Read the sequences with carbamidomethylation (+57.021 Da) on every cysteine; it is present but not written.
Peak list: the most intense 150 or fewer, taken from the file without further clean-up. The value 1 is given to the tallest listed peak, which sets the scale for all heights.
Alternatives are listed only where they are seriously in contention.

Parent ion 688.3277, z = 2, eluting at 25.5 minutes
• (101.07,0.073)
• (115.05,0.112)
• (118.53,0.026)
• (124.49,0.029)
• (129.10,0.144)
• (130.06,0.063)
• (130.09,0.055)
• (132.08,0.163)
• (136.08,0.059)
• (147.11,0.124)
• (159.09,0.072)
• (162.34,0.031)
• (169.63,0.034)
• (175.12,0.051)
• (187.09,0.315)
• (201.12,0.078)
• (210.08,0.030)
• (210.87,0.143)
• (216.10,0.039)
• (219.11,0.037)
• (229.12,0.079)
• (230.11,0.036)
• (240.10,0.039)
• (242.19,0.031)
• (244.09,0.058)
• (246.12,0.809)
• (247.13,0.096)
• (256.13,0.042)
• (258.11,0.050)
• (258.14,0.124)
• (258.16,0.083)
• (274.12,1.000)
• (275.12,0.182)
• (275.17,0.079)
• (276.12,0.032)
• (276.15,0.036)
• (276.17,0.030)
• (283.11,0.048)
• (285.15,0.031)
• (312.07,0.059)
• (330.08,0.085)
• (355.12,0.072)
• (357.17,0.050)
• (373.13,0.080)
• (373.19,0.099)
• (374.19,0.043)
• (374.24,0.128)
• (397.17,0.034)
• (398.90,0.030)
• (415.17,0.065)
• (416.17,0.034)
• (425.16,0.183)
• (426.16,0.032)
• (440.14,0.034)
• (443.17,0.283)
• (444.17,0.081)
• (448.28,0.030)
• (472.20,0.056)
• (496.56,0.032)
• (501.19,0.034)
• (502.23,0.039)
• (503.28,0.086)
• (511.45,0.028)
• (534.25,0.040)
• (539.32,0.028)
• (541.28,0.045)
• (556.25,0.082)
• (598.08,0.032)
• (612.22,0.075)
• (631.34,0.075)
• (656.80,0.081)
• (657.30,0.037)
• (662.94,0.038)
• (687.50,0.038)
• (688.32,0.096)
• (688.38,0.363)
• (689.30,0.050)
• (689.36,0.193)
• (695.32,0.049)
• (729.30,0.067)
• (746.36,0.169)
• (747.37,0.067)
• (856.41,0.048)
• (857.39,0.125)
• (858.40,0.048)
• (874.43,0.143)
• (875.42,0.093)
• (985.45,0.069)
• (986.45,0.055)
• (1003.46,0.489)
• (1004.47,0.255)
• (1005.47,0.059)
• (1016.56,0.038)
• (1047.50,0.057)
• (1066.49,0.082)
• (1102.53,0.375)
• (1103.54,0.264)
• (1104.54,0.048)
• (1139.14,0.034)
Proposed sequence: SWVEQDQEVQK [firm]
Modified residues: none | Elemental formula: C59H90N16O22 | Precursor error: -0.5 ppm | Bond coverage: 9 of 10 | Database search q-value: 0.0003 | From protein: Dihydropteridine reductase (LOC116299613, A0A6P8I7Z2) | Order taken from the database: S1-W2
Annotated peaks: 147.11 -> y1 | 275.17 -> y2 | 374.24 -> y3 | 503.28 -> y4 | 631.34 -> y5 | 746.36 -> y6 | 874.43 -> y7 | 1003.46 -> y8 | 1102.53 -> y9 | 274.12 -> b2 | 373.19 -> b3 | 502.23 -> b4 | 129.10 -> y1-18 | 130.09 -> y1-17 | 258.14 -> y2-17 | 856.41 -> y7-18 | 857.39 -> y7-17 | 985.45 -> y8-18 | 246.12 -> a2 | 688.32 -> precursor^2+ | 201.12 -> internal VE-28 | 216.10 -> internal QD-28 | 229.12 -> internal VE | 230.11 -> internal EQ-28 | 240.10 -> internal EQ-18 | 244.09 -> internal QD | 258.11 -> internal EQ | 355.12 -> internal EQD-18 | 357.17 -> internal VEQ | 373.13 -> internal EQD | 472.20 -> internal VEQD | 501.19 -> internal EQDQ | 101.07 -> Imm-Q | 159.09 -> Imm-W | 247.13 -> a2 isotope | 275.12 -> b2 isotope | 276.12 -> b2 2nd isotope | 374.19 -> b3 isotope | 747.37 -> y6 isotope | 858.40 -> y7-17 isotope | 875.42 -> y7 isotope | 986.45 -> y8-18 isotope | 1004.47 -> y8 isotope | 1005.47 -> y8 2nd isotope | 1103.54 -> y9 isotope | 1104.54 -> y9 2nd isotope

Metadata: Source species: Actinia fragacea. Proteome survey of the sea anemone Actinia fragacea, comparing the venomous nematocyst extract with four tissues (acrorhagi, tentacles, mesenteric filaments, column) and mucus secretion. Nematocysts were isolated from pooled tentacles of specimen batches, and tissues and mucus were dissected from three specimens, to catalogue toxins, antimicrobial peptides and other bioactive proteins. Protease for the digest: trypsin. Recorded on Q Exactive HF.